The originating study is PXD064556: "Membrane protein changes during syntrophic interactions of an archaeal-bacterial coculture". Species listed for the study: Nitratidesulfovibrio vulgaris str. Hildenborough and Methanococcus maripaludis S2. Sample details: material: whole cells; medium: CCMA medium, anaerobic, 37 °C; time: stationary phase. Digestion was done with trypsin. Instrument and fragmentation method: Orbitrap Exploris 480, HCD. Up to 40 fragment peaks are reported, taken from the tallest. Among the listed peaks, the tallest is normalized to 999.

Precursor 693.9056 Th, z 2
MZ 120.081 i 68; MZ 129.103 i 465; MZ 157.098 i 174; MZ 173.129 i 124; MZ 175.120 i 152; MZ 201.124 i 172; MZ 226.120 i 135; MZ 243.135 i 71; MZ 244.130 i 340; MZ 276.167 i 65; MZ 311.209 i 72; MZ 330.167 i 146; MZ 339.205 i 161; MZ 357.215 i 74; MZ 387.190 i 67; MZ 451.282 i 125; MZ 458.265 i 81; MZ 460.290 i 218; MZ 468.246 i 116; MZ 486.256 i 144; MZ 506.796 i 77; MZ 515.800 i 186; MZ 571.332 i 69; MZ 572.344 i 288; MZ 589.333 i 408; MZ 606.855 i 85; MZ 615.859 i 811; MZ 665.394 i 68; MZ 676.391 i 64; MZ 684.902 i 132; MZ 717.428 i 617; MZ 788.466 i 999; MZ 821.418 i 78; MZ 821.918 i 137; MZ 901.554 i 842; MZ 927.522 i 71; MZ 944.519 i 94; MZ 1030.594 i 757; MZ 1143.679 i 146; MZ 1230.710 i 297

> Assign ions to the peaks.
[(175.120, "y1 +R"), (276.167, "y2 +T"), (460.290, "y4 +AL"), (589.333, "y5 +E"), (717.428, "y6 +K"), (788.466, "y7 +A"), (901.554, "y8 +L"), (451.282, "y8(2+)"), (1030.594, "y9 +E"), (515.800, "y9(2+)"), (1143.679, "y10 +L"), (572.344, "y10(2+)"), (1230.710, "y11 +S"), (615.859, "y11(2+)"), (665.394, "y12(2+) +V"), (157.098, "b2 +GV"), (244.130, "b3 +S"), (357.215, "b4 +L"), (486.256, "b5 +E"), (927.522, "b9"), (506.796, "y9-H2O(2+)"), (226.120, "b3-H2O"), (339.205, "b4-H2O"), (468.246, "b5-H2O"), (129.103, "a2"), (458.265, "a5"), (684.902, "parent-H2O(2+)"), (173.129, "internal-SL-CO"), (201.124, "internal-SL"), (243.135, "internal-LE"), (330.167, "internal-SLE")]

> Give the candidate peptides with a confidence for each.
GVSLELAKEALTR
Confidence: firm, 99%

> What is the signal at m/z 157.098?
The m/z 157.098 peak is b2, meaning the first 2 residues (GV), charge 1+.

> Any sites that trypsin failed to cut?
1, located after K8.

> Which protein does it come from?
Large ribosomal subunit protein uL16 (rplP, Q72CH3, Nitratidesulfovibrio vulgaris), residues 108 to 120.